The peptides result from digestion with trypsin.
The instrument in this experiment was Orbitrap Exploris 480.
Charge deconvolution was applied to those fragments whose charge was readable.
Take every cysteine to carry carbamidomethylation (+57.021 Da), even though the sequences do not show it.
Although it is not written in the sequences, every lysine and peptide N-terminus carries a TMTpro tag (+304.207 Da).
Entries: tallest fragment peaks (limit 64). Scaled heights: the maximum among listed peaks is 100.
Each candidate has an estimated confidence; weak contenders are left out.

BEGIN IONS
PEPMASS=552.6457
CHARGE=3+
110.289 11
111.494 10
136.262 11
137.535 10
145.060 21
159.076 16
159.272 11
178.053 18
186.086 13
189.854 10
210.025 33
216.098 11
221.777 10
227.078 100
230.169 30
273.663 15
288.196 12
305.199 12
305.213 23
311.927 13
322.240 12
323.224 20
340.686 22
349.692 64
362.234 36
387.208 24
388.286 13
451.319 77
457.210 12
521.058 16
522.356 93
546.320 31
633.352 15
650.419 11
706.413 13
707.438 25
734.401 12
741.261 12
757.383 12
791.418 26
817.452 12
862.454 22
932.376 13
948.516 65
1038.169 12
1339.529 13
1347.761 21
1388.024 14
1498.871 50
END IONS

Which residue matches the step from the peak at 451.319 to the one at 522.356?
They sit 71.037 apart, and that matches alanine (A) (residue mass 71.037).

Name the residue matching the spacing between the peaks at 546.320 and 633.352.
A residue mass of 87.032, that of serine (S), matches the observed gap of 87.032.

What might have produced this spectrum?
GPSSTGASGQAK (prob. 99%)

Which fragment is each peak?
ion	m/z
internal-GAS	216.098
intact tag	305.213
b1	362.234
y1	451.319
y2	522.356
b3	546.320
b4	633.352
y3	650.419
y4	707.438
b5	734.401
b6	791.418
b7	862.454